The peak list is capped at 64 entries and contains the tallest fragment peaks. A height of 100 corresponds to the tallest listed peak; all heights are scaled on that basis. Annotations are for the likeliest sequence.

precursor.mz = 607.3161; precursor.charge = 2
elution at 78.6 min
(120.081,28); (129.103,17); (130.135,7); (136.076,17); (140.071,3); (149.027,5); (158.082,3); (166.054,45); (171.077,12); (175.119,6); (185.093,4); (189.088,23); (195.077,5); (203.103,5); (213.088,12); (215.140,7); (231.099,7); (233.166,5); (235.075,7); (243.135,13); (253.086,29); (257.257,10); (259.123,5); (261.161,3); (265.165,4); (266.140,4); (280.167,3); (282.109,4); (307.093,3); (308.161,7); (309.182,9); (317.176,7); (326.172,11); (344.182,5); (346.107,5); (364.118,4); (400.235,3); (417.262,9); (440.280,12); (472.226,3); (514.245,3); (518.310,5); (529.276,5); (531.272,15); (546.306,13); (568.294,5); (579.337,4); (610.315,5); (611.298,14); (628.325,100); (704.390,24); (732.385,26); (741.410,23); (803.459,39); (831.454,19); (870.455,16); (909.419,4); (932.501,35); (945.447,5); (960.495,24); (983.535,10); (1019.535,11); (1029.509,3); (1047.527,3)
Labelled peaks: y1 (175.119) | a2 (203.103) | b2-H2O (213.088) | b2 (231.099) | y5^2 (266.140) | b3-H2O (326.172) | b3 (344.182) | y5-NH3 (514.245) | y5 (531.272) | b5-H2O (568.294) | y6-NH3 (611.298) | y6 (628.325) | y7 (741.410) | y8 (870.455) | y9 (983.535)
Leading candidate: ETLELPPGCVR
Probability: 99%
Alternatives: none
Modifications: none | Calculated monoisotopic mass: 1212.6173 Da | Precursor error: +0.3 ppm | Backbone bonds with an ion: 6 of 10 | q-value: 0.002 | Species: Homo sapiens

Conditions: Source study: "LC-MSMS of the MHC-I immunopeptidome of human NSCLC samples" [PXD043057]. Sample species: Homo sapiens. Sample details: material: lung tumor tissue; clinical group: non-small cell lung carcinoma; extract: MHC class I immunoprecipitation (W6/32), eluted peptides. These are peptides measured without any protease digest. The spectra were recorded on orbitrap.